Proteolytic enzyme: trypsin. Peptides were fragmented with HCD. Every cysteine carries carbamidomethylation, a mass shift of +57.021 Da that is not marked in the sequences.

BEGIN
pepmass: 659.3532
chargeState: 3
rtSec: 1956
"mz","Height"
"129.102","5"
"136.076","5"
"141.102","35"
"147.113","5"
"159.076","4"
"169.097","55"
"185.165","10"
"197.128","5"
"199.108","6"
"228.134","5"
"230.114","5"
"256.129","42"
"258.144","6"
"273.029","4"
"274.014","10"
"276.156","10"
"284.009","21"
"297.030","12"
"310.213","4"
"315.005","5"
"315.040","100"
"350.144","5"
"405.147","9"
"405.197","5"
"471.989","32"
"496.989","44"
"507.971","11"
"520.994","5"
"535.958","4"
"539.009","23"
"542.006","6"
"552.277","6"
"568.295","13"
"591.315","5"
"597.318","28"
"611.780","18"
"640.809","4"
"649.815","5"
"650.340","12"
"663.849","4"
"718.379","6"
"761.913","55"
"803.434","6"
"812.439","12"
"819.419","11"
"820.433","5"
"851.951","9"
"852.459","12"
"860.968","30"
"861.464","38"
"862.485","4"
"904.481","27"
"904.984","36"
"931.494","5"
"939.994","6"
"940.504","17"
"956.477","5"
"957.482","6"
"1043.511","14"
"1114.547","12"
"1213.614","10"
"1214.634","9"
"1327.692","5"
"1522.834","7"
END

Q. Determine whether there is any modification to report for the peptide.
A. None.

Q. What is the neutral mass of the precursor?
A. It comes to 1975.038 Da, via (m/z − 1.00728) × 3.

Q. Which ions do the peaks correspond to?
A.
147.11,y1 +K
276.16,y2 +E
405.20,y3 +E
718.38,y6 +ANK
819.42,y7 +T
956.48,y8 +H
1043.51,y9 +S
1114.55,y10 +A
1213.61,y11 +V
663.85,y12(2+) +I
1522.83,y14 +PV
761.91,y14(2+)
812.44,y15(2+) +T
860.97,y16(2+) +P
904.48,y17(2+) +S
939.99,y18(2+) +A
169.10,b2 +PA
256.13,b3 +S
129.10,y1-H2O
258.14,y2-H2O
803.43,y15-H2O(2+)
851.95,y16-H2O(2+)
852.46,y16-NH3(2+)
931.49,y18-NH3(2+)
141.10,a2
228.13,a3
159.08,int(AS)
197.13,int(PV)
199.11,int(PT)
310.21,int(PVI)
861.46,y16(2+) M+1
904.98,y17(2+) M+1
957.48,y8 M+1

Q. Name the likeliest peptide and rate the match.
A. PASPTPVIVASHTANKEEK, 0.99

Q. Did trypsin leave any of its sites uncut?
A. 1, C-terminal to K16.